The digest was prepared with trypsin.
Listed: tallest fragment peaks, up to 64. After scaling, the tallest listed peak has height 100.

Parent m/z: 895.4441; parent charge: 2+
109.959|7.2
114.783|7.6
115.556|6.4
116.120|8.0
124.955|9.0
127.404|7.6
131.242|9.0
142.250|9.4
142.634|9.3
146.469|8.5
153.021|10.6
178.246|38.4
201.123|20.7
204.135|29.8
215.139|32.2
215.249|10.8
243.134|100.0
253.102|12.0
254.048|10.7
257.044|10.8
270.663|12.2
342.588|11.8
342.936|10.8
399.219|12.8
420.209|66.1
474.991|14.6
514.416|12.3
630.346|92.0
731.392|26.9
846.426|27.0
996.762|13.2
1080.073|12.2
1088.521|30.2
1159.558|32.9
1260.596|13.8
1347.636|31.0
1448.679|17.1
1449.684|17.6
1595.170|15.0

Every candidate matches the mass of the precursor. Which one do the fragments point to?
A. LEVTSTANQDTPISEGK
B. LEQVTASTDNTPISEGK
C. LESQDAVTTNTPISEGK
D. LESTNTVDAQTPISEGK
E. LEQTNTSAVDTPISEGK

Candidate A: LEVTSTANQDTPISEGK. Series b and y, matched ions: 11 for A, 5 for B, 5 for C, 5 for D and 6 for E.

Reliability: 99%
Ion assignments: 201.123 = internal VT, 204.135 = y2, 215.139 = a2, 243.134 = b2, 420.209 = y4, 630.346 = y6, 731.392 = y7, 846.426 = y8, 1088.521 = y10, 1159.558 = y11, 1260.596 = y12, 1347.636 = y13, 1448.679 = y14, 1449.684 = y14 13C